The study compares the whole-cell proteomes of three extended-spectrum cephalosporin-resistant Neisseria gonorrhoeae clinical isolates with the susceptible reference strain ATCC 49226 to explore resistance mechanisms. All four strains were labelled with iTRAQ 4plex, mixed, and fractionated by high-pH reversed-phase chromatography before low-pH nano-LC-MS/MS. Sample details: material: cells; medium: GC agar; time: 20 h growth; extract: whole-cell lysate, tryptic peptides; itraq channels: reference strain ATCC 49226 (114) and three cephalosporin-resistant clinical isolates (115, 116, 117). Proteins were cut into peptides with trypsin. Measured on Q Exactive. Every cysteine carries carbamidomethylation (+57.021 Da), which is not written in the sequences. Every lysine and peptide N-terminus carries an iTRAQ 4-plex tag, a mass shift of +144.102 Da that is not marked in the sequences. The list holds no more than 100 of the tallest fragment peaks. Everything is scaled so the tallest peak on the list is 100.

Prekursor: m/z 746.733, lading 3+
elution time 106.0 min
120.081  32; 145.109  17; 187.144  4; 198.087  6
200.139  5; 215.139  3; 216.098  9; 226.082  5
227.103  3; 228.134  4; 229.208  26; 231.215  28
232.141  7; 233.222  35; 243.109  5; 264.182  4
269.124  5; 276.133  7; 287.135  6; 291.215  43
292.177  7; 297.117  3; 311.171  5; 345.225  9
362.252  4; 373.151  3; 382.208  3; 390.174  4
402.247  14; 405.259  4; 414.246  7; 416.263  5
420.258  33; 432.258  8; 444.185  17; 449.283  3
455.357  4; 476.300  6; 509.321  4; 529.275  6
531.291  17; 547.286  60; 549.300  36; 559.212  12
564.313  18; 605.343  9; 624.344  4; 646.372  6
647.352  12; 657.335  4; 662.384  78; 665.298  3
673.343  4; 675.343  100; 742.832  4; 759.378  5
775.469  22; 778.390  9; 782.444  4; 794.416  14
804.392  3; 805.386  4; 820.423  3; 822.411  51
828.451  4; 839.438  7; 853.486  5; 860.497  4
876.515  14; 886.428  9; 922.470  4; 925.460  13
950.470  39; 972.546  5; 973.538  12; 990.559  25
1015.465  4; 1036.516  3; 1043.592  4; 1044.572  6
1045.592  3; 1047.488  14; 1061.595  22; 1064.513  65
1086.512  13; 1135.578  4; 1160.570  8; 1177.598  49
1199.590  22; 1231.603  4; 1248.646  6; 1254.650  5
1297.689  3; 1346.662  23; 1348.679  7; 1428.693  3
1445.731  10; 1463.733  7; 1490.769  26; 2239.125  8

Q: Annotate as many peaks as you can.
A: 291.215 [y1 +K], 420.258 [y2 +E], 549.300 [y3 +E], 662.384 [y4 +L], 775.469 [y5 +I], 876.515 [y6 +T], 990.559 [y7 +N], 1061.595 [y8 +A], 232.141 [b1 +S], 345.225 [b2 +L], 432.258 [b3 +S], 547.286 [b4 +D], 675.343 [b5 +Q], 822.411 [b6 +F], 950.470 [b7 +Q], 1064.513 [b8 +N], 1177.598 [b9 +L], 1248.646 [b10 +A], 1463.733 [b12 +NT], 402.247 [y2-H2O], 531.291 [y3-H2O], 972.546 [y7-H2O], 973.538 [y7-NH3], 1043.592 [y8-H2O], 1044.572 [y8-NH3], 414.246 [b3-H2O], 529.275 [b4-H2O], 657.335 [b5-H2O], 805.386 [b6-NH3], 1047.488 [b8-NH3], 1160.570 [b9-NH3], 1231.603 [b10-NH3], 647.352 [a5], 794.416 [a6], 922.470 [a7], 1036.516 [a8], 187.144 [int TI-CO], 198.087 [int NT-H2O], 200.139 [int NL-CO], 215.139 [int TI], 216.098 [int NT], 228.134 [int NL], 243.109 [int QN], 269.124 [int ANT-H2O], 276.133 [int QF], 287.135 [int ANT], 390.174 [int FQN], 120.081 [Imm-F], 145.109 [intact tag]

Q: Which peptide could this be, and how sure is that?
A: SLSDQFQNLANTILEEK
Probability: 99%

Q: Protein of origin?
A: DNA recombination protein RmuC (rmuC, A0AAX2TSN7), residues 237 to 253.

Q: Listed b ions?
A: b1, b2, b3, b4, b5, b6, b7, b8, b9, b10 and b12.

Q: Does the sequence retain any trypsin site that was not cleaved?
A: It has none.